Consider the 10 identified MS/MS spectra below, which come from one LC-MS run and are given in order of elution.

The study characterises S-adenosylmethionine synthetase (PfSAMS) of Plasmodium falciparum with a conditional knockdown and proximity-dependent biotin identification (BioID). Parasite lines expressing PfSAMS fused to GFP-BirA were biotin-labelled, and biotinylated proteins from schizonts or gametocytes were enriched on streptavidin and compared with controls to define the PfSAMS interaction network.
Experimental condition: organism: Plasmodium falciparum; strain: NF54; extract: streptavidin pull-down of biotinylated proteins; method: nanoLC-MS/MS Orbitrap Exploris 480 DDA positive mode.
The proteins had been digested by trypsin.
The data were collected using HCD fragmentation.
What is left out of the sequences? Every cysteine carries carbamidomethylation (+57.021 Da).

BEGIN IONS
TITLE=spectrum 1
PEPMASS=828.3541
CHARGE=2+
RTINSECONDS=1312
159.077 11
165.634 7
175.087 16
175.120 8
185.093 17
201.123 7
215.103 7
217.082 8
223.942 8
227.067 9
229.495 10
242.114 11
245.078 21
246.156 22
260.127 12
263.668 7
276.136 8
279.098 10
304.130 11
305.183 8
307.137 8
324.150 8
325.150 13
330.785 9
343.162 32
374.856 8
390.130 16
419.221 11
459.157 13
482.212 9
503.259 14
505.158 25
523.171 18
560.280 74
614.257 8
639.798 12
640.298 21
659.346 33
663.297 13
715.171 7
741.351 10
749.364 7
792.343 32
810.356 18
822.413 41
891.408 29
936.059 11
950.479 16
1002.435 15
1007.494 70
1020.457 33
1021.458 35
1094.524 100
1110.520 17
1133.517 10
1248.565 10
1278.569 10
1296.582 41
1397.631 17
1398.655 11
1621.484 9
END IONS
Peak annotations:
- 305.18: y3
- 419.22: y4
- 663.30: y6
- 792.34: y7
- 891.41: y8
- 1020.46: y9
- 1133.52: y10
- 1248.57: y11
- 245.08: b2
- 523.17: b4
- 1002.44: y9-H2O
- 227.07: b2-H2O
- 390.13: b3-H2O
- 505.16: b4-H2O
- 217.08: a2
- 1021.46: y9 13C
Candidate peptides: {"EDYDIEVEDENGTK": 0.99}
Matched intensity: 26%

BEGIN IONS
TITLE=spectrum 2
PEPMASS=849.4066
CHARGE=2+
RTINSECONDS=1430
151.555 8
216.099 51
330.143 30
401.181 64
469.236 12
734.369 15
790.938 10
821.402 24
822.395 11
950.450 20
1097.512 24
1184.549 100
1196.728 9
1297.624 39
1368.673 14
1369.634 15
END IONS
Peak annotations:
- 734.37: y7
- 821.40: y8
- 950.45: y9
- 1097.51: y10
- 1184.55: y11
- 1297.62: y12
- 1368.67: y13
- 216.10: b2
- 330.14: b3
- 401.18: b4
Candidate peptides: {"TNNAISFESNSGSLEK": 0.99}
Matched intensity: 85%

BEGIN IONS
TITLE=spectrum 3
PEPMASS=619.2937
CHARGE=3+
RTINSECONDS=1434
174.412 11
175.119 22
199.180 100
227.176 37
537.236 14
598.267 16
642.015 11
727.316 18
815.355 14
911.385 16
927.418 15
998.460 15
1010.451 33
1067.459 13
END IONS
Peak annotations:
- 175.12: y1
- 598.27: y5
- 727.32: y6
- 927.42: y8
- 998.46: y9
- 815.36: y14^2+
- 227.18: b2
- 199.18: a2
Candidate peptides: {"LILEDCNASLEHNDGR": 0.90}
Matched intensity: 71%

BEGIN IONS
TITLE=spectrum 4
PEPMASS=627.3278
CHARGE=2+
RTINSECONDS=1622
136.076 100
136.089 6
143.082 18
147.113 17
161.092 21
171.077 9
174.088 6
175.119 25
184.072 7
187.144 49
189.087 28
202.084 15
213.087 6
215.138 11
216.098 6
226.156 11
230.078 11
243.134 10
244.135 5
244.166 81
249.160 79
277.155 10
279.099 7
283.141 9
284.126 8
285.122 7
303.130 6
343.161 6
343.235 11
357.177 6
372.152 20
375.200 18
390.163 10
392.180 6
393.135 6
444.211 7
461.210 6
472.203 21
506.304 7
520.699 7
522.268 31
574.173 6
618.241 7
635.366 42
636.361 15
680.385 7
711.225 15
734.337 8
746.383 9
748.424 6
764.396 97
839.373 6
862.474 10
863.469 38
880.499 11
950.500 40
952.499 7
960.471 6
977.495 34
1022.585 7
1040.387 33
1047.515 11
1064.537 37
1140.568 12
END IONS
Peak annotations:
- 147.11: y1
- 244.17: y2
- 343.24: y3
- 506.30: y4
- 748.42: y6
- 862.47: y7
- 977.50: y8
- 1140.57: y9
- 277.16: b2
- 392.18: b3
- 226.16: y2-H2O
- 960.47: y8-NH3
- 249.16: a2
- 343.16: int(DNI)
- 357.18: int(NIE)
- 472.20: int(DNIE)
- 136.08: imm. Y
Candidate peptides: {"LYDNIEYVPK": 0.99}
Matched intensity: 35%
Another precursor seems to contribute: STNSVELFAER (2+, m/z 626.81): y1 175.12, b2 189.09, b3 303.13, y3 375.20, b4 390.16, y4 522.27, y6 764.40, y7 863.47, y8 950.50, y9 1064.54

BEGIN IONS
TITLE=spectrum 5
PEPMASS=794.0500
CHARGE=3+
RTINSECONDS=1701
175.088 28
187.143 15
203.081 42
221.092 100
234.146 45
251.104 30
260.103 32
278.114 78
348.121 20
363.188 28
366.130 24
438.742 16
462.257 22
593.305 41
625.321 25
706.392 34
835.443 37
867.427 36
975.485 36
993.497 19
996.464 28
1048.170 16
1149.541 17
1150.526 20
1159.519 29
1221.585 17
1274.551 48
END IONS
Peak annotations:
- 234.15: y2
- 363.19: y3
- 462.26: y4
- 625.32: y5
- 867.43: y7
- 996.46: y8
- 1159.52: y9
- 1274.55: y10
- 593.31: b6
- 706.39: b7
- 835.44: b8
- 993.50: b10
- 975.49: b10-H2O
Candidate peptides: {"AIHDGVIEGTIDYENQYVESK": 0.99}
Matched intensity: 49%

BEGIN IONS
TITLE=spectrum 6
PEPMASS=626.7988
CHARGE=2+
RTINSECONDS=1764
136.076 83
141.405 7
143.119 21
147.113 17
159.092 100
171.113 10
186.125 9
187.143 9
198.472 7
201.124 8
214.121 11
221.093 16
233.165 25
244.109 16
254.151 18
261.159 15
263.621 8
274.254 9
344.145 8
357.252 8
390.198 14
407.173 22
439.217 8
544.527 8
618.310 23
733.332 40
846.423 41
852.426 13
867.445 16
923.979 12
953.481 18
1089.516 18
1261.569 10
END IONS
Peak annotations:
- 147.11: y1
- 390.20: y3
- 618.31: y5
- 733.33: y6
- 846.42: y7
- 1089.52: y9
- 221.09: b2
- 407.17: b3
- 244.11: int(GW)
- 344.15: int(DVE)
- 136.08: imm. Y
- 159.09: imm. W
Candidate peptides: {"YGWLDVENEK": 0.99}
Matched intensity: 61%

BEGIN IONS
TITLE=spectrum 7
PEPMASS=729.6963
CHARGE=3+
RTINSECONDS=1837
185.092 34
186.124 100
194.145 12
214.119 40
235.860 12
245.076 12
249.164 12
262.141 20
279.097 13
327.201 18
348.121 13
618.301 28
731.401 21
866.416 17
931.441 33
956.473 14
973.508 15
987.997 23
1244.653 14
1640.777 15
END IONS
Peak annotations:
- 262.14: y2
- 618.30: y5
- 731.40: y6
- 973.51: y8
- 1244.65: y11
- 866.42: y15^2+
- 214.12: b2
- 327.20: b3
- 186.12: a2
- 245.08: int(ED)
Candidate peptides: {"NVIEDEDKDGVEIINLEDK": 0.90}
Matched intensity: 61%

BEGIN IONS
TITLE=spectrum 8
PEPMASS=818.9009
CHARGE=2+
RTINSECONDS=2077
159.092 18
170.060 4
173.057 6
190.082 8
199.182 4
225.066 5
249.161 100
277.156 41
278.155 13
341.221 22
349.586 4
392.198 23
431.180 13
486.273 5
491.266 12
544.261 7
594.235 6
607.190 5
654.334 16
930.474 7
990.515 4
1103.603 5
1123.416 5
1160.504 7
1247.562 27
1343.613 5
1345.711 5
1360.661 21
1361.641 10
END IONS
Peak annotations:
- 278.16: y2
- 392.20: y3
- 491.27: y4
- 654.33: y5
- 930.47: y7
- 1247.56: y10
- 1360.66: y11
- 277.16: b2
- 1343.61: y11-NH3
- 249.16: a2
- 431.18: int(ISDD)
Candidate peptides: {"YIISDDLYYVNMK": 0.99}
Matched intensity: 68%

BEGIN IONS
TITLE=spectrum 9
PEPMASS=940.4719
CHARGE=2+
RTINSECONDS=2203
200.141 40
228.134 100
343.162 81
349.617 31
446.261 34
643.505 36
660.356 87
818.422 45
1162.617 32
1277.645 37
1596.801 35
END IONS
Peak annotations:
- 660.36: y6
- 818.42: y8
- 1162.62: y12
- 1277.65: y13
- 228.13: b2
- 343.16: b3
- 200.14: a2
Candidate peptides: {"NLDLFDSSGLSAPSDLTK": 0.90}
Matched intensity: 76%

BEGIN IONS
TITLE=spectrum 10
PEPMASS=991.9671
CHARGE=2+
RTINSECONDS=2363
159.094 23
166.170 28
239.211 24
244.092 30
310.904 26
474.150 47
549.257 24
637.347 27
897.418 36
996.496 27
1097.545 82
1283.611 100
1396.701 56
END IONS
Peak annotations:
- 897.42: y7
- 996.50: y8
- 1097.55: y9
- 1283.61: y10
- 1396.70: y11
- 244.09: b2
- 474.15: b4
- 159.09: imm. W
Candidate peptides: {"NEDDLLWTVSLYEEEK": 0.90}
Matched intensity: 76%